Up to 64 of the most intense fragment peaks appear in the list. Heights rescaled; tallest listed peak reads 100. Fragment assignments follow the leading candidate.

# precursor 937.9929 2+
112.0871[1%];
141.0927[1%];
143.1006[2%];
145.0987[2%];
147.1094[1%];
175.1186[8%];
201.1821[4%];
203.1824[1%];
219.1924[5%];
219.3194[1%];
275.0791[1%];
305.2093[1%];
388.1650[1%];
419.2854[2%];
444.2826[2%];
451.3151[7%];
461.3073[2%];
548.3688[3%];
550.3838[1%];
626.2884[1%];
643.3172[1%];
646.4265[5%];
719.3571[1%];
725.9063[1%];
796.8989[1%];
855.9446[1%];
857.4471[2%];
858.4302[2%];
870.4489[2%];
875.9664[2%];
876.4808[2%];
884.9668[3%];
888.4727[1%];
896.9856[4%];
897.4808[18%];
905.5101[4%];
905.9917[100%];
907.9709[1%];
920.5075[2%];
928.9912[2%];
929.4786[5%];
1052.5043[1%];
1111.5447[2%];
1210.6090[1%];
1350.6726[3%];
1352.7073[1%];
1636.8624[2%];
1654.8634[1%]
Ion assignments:
175.12  y1
643.32  y6
870.45  y9
1111.54  y12
1210.61  y13
461.31  b1
626.29  y6-NH3
1350.67  y15-CH4SO
1636.86  b15-CH4SO
905.99  p-CH4SO++
928.99  p-H2O++
929.48  p-NH3++
112.09  Imm-R-NH3
305.21  tag ion
Peptide call: [+304.2054]-RGM[+15.9949]VGPSGGLGPQGER
P(correct): 0.90
Elemental formula: C70[13C]7H131N26[15N]O25S
Precursor error: -1.2 ppm
Share of listed intensity explained: 60%
Cleavages seen: 6 of 15
Order not fixed by the main ion series: G2-M3, G5-S7, G8-L10, G11-E15

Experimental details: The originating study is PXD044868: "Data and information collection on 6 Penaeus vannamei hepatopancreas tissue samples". Organism(s): Penaeus vannamei. For digestion, trypsin was used. For these measurements the instrument was Q Exactive HF.